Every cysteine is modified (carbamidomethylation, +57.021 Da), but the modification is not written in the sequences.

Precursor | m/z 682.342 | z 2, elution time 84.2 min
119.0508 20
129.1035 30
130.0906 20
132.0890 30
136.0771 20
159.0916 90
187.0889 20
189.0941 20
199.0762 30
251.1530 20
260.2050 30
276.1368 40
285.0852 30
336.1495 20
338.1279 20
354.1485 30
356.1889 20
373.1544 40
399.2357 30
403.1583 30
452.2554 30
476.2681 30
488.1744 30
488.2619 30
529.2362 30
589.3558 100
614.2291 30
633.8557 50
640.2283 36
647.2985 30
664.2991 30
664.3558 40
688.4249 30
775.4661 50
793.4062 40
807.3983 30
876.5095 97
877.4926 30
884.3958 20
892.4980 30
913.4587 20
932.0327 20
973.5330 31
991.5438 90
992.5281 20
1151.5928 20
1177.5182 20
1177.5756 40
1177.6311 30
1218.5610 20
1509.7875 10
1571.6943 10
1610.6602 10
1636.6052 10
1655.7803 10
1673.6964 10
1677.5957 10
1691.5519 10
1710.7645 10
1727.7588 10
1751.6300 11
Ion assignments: 476.2681: y4, 589.3558: y5, 688.4249: y6, 775.4661: y7, 876.5095: y8, 991.5438: y9, 1177.6311: y10, 373.1544: b3, 488.1744: b4, 129.1035: y1-H2O, 973.5330: y9-H2O, 159.0916: imm(W)
Peptide call: DAWDTSVISEIK
Match probability: 99%
Alternative assignments: none found
Monoisotopic mass: 1362.6667 Da | Explained intensity: 36% | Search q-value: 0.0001 | Precursor neutral mass: 1362.669 Da | Order not fixed by the main ion series: D1-A2, S9-K12

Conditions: Sample conditions: organism: Hordeum vulgare; strain: Golden Promise; material: embryo; extract: phosphopeptide enrichment (HAMMOC, titania). The digestion used trypsin. MS/MS acquired on TripleTOF 5600.